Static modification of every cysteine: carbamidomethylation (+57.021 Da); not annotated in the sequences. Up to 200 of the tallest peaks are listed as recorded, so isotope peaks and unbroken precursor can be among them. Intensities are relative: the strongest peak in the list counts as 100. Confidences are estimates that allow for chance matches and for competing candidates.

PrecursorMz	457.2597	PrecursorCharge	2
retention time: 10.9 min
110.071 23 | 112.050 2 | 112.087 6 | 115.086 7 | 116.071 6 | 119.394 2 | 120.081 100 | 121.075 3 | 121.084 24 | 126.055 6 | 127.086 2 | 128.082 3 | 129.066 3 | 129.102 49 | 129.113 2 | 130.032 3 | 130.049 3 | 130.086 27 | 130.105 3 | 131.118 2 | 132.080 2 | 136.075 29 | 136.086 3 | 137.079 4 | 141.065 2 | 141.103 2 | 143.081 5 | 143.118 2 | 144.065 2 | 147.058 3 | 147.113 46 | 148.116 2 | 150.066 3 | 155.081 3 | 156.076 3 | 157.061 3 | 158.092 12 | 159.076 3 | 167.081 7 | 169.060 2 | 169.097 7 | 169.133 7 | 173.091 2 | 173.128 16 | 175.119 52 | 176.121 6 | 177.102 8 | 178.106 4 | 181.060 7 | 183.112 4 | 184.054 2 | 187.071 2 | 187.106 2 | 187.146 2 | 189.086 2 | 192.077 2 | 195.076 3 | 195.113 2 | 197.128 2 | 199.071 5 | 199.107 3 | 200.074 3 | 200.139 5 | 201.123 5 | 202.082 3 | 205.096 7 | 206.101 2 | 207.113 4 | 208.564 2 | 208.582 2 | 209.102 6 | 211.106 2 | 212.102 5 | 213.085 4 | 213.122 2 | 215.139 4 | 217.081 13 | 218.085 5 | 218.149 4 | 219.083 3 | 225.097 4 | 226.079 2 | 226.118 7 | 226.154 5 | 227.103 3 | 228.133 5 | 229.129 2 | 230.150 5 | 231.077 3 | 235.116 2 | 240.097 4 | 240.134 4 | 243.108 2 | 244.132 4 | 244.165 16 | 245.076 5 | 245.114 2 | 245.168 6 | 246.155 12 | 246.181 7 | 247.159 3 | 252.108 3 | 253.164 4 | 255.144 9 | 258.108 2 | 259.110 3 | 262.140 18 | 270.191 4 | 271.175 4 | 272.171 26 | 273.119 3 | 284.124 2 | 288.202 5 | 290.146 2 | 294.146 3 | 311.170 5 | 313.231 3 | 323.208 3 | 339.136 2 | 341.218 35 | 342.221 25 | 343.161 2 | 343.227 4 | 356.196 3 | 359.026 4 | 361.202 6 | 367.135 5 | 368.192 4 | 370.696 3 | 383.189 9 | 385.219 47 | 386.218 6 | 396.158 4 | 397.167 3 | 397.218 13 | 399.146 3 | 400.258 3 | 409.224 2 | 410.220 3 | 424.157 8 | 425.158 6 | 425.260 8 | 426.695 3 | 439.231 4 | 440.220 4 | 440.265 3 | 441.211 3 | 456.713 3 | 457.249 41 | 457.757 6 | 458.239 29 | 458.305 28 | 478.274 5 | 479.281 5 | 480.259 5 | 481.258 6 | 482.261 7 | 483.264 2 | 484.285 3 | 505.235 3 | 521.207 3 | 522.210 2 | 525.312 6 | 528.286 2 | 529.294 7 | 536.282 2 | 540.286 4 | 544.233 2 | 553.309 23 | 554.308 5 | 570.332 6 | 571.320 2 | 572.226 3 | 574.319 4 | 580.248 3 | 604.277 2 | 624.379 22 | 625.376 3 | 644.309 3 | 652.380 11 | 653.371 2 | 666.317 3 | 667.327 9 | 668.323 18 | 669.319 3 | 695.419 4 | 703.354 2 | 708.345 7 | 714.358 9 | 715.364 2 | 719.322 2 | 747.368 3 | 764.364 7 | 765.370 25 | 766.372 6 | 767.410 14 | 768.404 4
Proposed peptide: LRDPAVDK
P(correct): 95%
PTMs: none | Monoisotopic mass: 912.5029 Da | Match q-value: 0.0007 | Measured neutral mass: 912.505 Da
Peak labels:
y1	147.113
y2	262.140
y3	361.202
y5	529.294
b2	270.191
b3	385.219
b5	553.309
b6	652.380
b7	767.410
y1-H2O	129.102
y1-NH3	130.086
y2-H2O	244.132
y2-NH3	245.114
b2-NH3	253.164
b3-NH3	368.192
b5-NH3	536.282
a5	525.312
a6	624.379
DPA internal	284.124
DPAV internal	383.189
immonium R-NH3	112.087
immonium R	129.113
y1 isotope	148.116
b3 isotope	386.218
b5 isotope	554.308

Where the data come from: Protease for the digest: trypsin. The spectra come from Q Exactive, and fragmentation was by HCD.